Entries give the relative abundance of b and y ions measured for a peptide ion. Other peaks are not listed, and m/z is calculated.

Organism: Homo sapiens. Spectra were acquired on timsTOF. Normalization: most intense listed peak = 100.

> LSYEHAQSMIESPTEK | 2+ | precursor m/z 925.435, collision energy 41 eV
[377.203 69.6] y3
[474.256 31.2] y4
[493.229 98.4] b4
[630.288 100.0] b5
[701.325 42.4] b6
[803.415 32.0] y7
[1021.487 70.4] y9
[1047.456 35.2] b9
[1220.583 33.6] y11

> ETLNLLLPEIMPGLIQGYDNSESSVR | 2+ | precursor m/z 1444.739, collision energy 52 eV
[684.393 41.1] b6
[797.477 35.7] b7
[1113.481 100.0] y10
[1136.656 35.7] b10
[1267.697 30.2] b11

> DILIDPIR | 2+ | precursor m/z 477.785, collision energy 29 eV
[229.118 29.7] b2
[342.202 8.1] b3
[385.256 91.7] y3
[455.286 18.7] b4
[500.283 65.4] y4
[613.367 100.0] y5
[726.451 66.6] y6
[839.535 23.1] y7

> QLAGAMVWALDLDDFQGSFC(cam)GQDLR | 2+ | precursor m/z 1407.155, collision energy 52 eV
[928.471 100.0] b9
[1039.463 95.9] y9
[1041.555 56.1] b10
[1544.643 40.8] y13
[1657.728 46.9] y14